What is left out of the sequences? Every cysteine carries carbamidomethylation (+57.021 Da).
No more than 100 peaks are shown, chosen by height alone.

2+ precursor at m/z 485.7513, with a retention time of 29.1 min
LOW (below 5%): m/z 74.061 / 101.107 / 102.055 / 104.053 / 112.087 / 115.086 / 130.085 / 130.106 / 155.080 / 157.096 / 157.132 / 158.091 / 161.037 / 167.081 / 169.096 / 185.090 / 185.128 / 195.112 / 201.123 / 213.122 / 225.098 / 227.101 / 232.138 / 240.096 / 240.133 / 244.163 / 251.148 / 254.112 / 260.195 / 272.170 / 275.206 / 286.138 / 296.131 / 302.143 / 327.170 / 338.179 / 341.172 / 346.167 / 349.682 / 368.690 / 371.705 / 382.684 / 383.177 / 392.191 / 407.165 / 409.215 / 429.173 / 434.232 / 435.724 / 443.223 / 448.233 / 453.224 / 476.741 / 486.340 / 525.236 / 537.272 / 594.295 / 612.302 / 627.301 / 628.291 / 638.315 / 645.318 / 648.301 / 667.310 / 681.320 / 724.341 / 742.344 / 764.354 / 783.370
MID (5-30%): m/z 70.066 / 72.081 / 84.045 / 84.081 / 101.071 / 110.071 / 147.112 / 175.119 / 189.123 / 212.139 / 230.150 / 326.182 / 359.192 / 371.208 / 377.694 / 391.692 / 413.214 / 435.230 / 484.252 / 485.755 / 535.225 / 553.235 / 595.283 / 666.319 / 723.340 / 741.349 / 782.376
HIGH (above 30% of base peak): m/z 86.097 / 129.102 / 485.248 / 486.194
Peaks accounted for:
m/z 189.123: y2
m/z 326.182: y3
m/z 413.214: y4
m/z 612.302: y6
m/z 741.349: y7
m/z 435.230: y8++
m/z 230.150: b2
m/z 359.192: b3
m/z 645.318: b6
m/z 782.376: b7
m/z 391.692: b7++
m/z 448.233: b8++
m/z 594.295: y6-H2O
m/z 595.283: y6-NH3
m/z 723.340: y7-H2O
m/z 212.139: b2-H2O
m/z 213.122: b2-NH3
m/z 627.301: b6-H2O
m/z 628.291: b6-NH3
m/z 382.684: b7-H2O++
m/z 383.177: b7-NH3++
m/z 74.061: a1
m/z 476.741: p-H2O++
m/z 338.179: internal SHL
m/z 409.215: internal ASHL
m/z 84.045: immonium E-H2O
m/z 84.081: immonium K-NH3
m/z 86.097: immonium L/I
m/z 101.071: immonium Q
m/z 101.107: immonium K
m/z 102.055: immonium E
m/z 110.071: immonium H
m/z 392.191: b7++ isotope
m/z 724.341: y7-H2O isotope
ID: TKEQASHLG (0.99)
Mods: none
Formula: C40H67N13O15
Theoretical neutral mass: 969.4880 Da
Bonds covered: 7 of 8
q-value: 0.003
Precursor neutral mass: 969.488 Da

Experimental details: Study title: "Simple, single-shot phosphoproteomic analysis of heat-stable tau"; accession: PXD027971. Species listed for the study: Macaca mulatta and Rattus norvegicus. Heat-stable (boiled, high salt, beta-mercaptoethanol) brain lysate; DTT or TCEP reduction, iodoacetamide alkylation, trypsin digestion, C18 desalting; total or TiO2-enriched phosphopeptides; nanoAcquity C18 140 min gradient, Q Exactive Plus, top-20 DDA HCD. Sample details: material: dorsolateral prefrontal cortex; time: 19.5 years of age; age group: aged, low tau phosphorylation; extract: heat-stable fraction, total lysate (unenriched). Digestion protease: trypsin.